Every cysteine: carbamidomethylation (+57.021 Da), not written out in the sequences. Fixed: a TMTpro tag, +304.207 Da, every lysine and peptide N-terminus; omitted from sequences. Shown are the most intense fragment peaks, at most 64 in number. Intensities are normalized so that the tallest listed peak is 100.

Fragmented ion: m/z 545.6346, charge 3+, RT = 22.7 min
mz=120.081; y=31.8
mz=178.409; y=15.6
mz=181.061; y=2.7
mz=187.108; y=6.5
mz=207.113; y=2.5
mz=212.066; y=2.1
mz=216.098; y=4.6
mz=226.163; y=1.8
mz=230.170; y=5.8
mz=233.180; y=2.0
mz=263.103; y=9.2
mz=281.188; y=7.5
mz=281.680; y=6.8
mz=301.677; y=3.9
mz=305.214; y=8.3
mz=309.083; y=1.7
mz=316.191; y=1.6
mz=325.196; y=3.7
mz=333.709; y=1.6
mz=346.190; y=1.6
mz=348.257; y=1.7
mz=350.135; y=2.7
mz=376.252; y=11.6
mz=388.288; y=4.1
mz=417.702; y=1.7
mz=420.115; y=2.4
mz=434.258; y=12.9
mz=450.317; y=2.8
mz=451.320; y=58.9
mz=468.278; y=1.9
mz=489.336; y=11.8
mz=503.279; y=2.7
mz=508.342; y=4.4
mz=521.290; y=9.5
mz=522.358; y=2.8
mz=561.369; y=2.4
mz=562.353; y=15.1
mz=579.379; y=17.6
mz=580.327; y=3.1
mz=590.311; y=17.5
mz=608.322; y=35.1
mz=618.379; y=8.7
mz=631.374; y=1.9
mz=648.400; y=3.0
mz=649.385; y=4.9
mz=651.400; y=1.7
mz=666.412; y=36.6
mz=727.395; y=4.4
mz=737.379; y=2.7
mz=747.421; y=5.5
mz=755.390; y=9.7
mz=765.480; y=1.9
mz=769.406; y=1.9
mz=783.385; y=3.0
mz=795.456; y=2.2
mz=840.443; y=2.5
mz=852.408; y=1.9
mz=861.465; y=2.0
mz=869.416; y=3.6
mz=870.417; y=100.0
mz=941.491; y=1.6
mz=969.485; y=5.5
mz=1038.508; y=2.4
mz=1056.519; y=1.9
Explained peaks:
ion	m/z
imm(F)	120.081
int VS	187.108
int SQ	216.098
y1²⁺	226.163
int FD	263.103
y2-NH3²⁺	281.680
tag ion	305.214
y3-NH3²⁺	325.196
y3²⁺	333.709
int SFD	350.135
b1	434.258
y1	451.320
b2-H2O	503.279
b2	521.290
y2-H2O	561.369
y2-NH3	562.353
y2	579.379
a3	580.327
b3-H2O	590.311
b3	608.322
y3-H2O	648.400
y3-NH3	649.385
y3	666.412
a4	727.395
b4-H2O	737.379
b4	755.390
y4	765.480
b5-H2O	852.408
b5	870.417
a6	941.491
b6	969.485
b7-H2O	1038.508
b7	1056.519
First choice: ESSFDVSQK (0.99)
Backbone bonds with an ion: 8 of 8; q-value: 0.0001

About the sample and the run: Material from Homo sapiens was analysed. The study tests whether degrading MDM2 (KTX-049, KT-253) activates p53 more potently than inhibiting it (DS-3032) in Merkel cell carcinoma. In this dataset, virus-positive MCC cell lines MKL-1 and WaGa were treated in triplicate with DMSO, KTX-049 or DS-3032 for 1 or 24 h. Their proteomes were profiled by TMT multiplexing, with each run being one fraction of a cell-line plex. enzyme=trypsin. Spectra were recorded on Orbitrap Fusion Lumos using HCD fragmentation.